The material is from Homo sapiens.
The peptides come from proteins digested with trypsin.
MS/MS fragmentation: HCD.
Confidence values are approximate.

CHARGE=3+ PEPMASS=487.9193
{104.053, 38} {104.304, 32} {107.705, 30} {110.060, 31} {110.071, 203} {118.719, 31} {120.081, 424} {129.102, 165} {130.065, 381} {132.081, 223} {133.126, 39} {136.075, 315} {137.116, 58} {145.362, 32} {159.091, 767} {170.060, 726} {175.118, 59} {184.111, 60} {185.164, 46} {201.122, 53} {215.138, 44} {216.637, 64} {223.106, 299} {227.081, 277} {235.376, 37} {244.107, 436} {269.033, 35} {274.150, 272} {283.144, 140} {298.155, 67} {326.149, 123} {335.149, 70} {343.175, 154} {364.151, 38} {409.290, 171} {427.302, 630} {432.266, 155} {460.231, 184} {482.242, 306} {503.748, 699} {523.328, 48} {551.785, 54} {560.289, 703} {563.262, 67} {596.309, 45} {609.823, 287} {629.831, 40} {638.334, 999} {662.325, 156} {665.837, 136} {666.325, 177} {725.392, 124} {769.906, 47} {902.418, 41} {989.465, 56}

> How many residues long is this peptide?
Peptide length = 13 residues.

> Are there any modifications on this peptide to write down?
Negative.

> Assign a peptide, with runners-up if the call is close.
WGVISASVDDRTR
Match probability: 99%

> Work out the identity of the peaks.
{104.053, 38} [?] {104.304, 32} [?] {107.705, 30} [?] {110.060, 31} [?] {110.071, 203} [?] {118.719, 31} [?] {120.081, 424} [?] {129.102, 165} [?] {130.065, 381} [?] {132.081, 223} [?] {133.126, 39} [?] {136.075, 315} [?] {137.116, 58} [?] {145.362, 32} [?] {159.091, 767} [imm(W)] {170.060, 726} [?] {175.118, 59} [y1] {184.111, 60} [?] {185.164, 46} [?] {201.122, 53} [int. IS] {215.138, 44} [?] {216.637, 64} [y3++] {223.106, 299} [?] {227.081, 277} [?] {235.376, 37} [?] {244.107, 436} [b2] {269.033, 35} [?] {274.150, 272} [y4++] {283.144, 140} [?] {298.155, 67} [?] {326.149, 123} [?] {335.149, 70} [?] {343.175, 154} [b3] {364.151, 38} [?] {409.290, 171} [?] {427.302, 630} [?] {432.266, 155} [y3] {460.231, 184} [y8++] {482.242, 306} [parent-NH3+++] {503.748, 699} [y9++] {523.328, 48} [?] {551.785, 54} [?] {560.289, 703} [y10++] {563.262, 67} [?] {596.309, 45} [?] {609.823, 287} [y11++] {629.831, 40} [?] {638.334, 999} [y12++] {662.325, 156} [y5] {665.837, 136} [?] {666.325, 177} [?] {725.392, 124} [?] {769.906, 47} [?] {902.418, 41} [?] {989.465, 56} [y9-NH3]

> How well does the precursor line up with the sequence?
Expected m/z 487.9197; deviation -0.8 ppm.